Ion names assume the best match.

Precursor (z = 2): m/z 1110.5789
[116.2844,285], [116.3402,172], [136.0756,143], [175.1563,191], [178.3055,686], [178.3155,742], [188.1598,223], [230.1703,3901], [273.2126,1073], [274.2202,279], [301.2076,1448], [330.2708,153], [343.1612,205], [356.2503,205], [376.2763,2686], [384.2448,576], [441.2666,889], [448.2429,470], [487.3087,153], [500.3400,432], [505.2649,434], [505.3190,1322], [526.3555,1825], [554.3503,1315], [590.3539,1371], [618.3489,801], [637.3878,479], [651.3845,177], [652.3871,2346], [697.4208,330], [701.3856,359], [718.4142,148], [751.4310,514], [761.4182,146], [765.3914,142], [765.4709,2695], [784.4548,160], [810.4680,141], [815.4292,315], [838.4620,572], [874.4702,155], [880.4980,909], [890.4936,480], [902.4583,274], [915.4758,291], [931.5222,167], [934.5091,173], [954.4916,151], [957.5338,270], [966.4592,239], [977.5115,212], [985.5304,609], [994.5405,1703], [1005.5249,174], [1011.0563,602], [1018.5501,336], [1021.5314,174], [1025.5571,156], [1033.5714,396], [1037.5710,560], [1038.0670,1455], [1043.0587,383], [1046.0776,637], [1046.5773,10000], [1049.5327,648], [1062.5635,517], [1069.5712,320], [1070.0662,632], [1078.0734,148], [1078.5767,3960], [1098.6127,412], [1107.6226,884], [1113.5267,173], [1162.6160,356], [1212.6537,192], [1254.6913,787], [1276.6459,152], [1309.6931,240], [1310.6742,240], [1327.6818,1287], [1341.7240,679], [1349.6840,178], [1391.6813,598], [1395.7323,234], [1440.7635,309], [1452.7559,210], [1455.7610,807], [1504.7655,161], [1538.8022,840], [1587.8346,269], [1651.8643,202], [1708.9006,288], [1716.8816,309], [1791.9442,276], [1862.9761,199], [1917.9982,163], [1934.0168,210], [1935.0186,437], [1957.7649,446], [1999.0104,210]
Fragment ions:
* 376.2763 = y1
* 505.3190 = y2
* 652.3871 = y3
* 765.4709 = y4
* 880.4980 = y5
* 994.5405 = y6
* 1107.6226 = y7
* 1254.6913 = y8
* 1341.7240 = y9
* 1455.7610 = y10
* 301.2076 = b1
* 448.2429 = b2
* 505.2649 = b3
* 618.3489 = b4
* 765.3914 = b5
* 966.4592 = b7
* 1113.5267 = b8
* 487.3087 = y2-H2O
* 977.5115 = y6-NH3
* 1538.8022 = y11-CH4SO
* 1708.9006 = y13-CH4SO
* 384.2448 = b2-CH4SO
* 441.2666 = b3-CH4SO
* 554.3503 = b4-CH4SO
* 701.3856 = b5-CH4SO
* 815.4292 = b6-CH4SO
* 902.4583 = b7-CH4SO
* 1049.5327 = b8-CH4SO
* 1162.6160 = b9-CH4SO
* 1391.6813 = b11-CH4SO
* 1504.7655 = b12-CH4SO
* 273.2126 = a1
* 590.3539 = a4
* 1078.5767 = prec-CH4SO(2+)
* 343.1612 = int. IND
* 230.1703 = intact tag
Proposed sequence: [TMT6plex]-AM[Oxidation]GIM[Oxidation]NSFINDIFEK[TMT6plex] - 99%
Mods: a TMT 6/10/11-plex tag on the N-terminus, oxidation on M2, oxidation on M5 and a TMT 6/10/11-plex tag on K15; Elemental formula: C93[13C]8H160N20[15N]2O29S2; Calculated monoisotopic mass: 2219.1372 Da; Mass error: +2.7 ppm

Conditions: Species sampled: Arabidopsis thaliana. The sample: strain: Col-4; material: seedlings; genotype: wild type; medium: half-strength Murashige and Skoog, 1% sucrose, agar; fraction: 5. The enzyme used for digestion was trypsin. Fragmentation: HCD; instrument: Orbitrap Fusion Lumos.